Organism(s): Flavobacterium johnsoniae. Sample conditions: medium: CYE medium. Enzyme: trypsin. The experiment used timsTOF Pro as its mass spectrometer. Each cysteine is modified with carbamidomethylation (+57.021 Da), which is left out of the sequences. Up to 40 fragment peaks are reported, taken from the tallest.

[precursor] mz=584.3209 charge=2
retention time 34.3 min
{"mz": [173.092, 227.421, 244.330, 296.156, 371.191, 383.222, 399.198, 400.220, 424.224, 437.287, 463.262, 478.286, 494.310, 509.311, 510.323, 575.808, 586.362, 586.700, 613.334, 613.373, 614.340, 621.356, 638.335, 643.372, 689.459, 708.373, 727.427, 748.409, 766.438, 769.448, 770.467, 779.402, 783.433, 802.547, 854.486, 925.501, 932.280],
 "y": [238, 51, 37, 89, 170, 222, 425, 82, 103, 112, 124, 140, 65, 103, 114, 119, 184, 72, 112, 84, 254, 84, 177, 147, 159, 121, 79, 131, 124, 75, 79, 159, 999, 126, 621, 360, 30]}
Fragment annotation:
- y3, 399.20
- y5, 613.33
- y7, 783.43
- y8, 854.49
- y9, 925.50
- y9^2, 463.26
- b8, 769.45
- y7-18^2, 383.22
- b3-18, 296.16
- b5-18, 424.22
- precursor-17^2, 575.81
Proposed sequence: EIAAGLTLHDK
Assignment confidence: almost certain
Elemental formula: C51H86N14O17; Monoisotopic mass: 1166.6295 Da; Mass error: -2.0 ppm; Share of listed intensity explained: 51%; Bond coverage: 5 of 10; Protein match: DUF4861 domain-containing protein (Fjoh_4187, A5FC67); Position in protein: 276-286; Observed mass: 1166.627 Da